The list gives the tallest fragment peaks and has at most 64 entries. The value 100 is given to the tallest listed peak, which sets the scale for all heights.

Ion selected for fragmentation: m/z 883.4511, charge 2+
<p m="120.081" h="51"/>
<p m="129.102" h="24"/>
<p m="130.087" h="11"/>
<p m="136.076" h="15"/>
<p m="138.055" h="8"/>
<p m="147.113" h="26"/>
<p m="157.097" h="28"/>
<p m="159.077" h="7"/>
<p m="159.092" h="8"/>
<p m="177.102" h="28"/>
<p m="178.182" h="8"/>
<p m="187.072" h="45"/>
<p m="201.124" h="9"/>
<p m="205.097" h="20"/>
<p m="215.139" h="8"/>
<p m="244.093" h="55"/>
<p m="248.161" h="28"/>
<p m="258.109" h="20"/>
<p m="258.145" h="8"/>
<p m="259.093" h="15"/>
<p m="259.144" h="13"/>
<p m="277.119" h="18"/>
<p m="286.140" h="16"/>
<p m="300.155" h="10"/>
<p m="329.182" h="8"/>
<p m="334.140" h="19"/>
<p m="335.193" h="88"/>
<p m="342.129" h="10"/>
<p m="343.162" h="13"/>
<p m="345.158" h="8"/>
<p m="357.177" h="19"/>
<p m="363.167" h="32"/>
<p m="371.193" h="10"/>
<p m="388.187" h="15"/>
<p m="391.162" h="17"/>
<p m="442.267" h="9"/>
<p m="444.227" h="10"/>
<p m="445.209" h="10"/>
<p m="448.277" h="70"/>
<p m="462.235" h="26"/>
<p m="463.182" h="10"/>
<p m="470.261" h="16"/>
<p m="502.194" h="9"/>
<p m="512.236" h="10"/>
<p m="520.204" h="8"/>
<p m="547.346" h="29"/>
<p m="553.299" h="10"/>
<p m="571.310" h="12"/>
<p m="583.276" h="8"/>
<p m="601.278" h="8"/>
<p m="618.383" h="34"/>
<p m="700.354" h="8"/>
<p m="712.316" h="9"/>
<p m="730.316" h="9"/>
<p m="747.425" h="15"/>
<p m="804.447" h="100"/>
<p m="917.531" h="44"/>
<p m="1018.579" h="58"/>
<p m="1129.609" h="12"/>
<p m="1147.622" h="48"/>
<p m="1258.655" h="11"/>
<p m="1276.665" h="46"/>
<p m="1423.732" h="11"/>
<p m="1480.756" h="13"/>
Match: VGEGFEETLGEAVISTK (likely) or VGEGFEETLGEAVLSTK (long shot)
These differ only by I and L, which have the same mass.
Measured neutral mass: 1764.888 Da
What each peak is (first sequence): 120.081 imm F, 129.102 a(2), 130.087 y(1)-NH3, 147.113 y(1), 157.097 b(2), 159.077 int(GE-CO), 177.102 int(GF-CO), 187.072 int(GE), 201.124 int(IS), 205.097 int(GF), 215.139 int(TL), 244.093 int(GEG), 248.161 y(2), 258.109 int(GEA), 258.145 a(3), 259.093 int(EE), 277.119 int(FE), 286.140 b(3), 300.155 int(LGE), 334.140 int(EGF), 335.193 y(3), 343.162 b(4), 357.177 int(GEAV), 371.193 int(LGEA), 391.162 int(GEGF), 448.277 y(4), 463.182 int(EGFE), 547.346 y(5), 618.383 y(6), 747.425 y(7), 804.447 y(8), 917.531 y(9), 1018.579 y(10), 1129.609 y(11)-H2O, 1147.622 y(11), 1258.655 y(12)-H2O, 1276.665 y(12), 1423.732 y(13), 1480.756 y(14)

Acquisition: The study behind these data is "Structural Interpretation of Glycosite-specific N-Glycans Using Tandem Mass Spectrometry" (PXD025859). Sample details: organism: Mus musculus; material: brain; treatment: sialidase. Protease: trypsin. The instrument was Orbitrap Fusion Lumos, and the fragmentation method was HCD.